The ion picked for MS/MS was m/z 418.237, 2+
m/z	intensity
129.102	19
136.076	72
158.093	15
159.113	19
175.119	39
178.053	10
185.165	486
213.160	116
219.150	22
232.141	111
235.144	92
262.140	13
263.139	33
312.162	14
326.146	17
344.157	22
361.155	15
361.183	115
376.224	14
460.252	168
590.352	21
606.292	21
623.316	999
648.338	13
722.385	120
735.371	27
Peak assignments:
- 623.32: y5
- 185.17: a2
- 460.25: y4
- 722.39: y6
- 213.16: b2
- 361.18: y3
- 232.14: y2
- 235.14: internal-VY-CO
- 136.08: immonium Y
- 175.12: y1
- 263.14: internal-VY
- 344.16: y3-NH3
- 606.29: y5-NH3
- 158.09: y1-NH3
- 312.16: y5 2+
- 376.22: b3
Call: LVYVEGR
Est. probability: 99%
Molecular formula: C38H62N10O11
Calculated monoisotopic mass: 834.4600 Da
Backbone bonds with an ion: 6 of 6
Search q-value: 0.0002
Protein: Single-stranded DNA-binding protein (ssb, A0A916P517)
Organism: Dehalococcoides mccartyi
Measured neutral mass: 834.459 Da
Residues whose order the peaks leave open: none

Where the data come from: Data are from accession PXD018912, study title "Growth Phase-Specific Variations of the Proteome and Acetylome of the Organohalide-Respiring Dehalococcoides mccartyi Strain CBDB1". The biological material was derived from Dehalococcoides mccartyi CBDB1. Experimental condition: strain: CBDB1; material: cells; medium: carbonate-buffered synthetic medium with acetate, hydrogen and 1,2,3-trichlorobenzene. The proteins underwent trypsin digestion.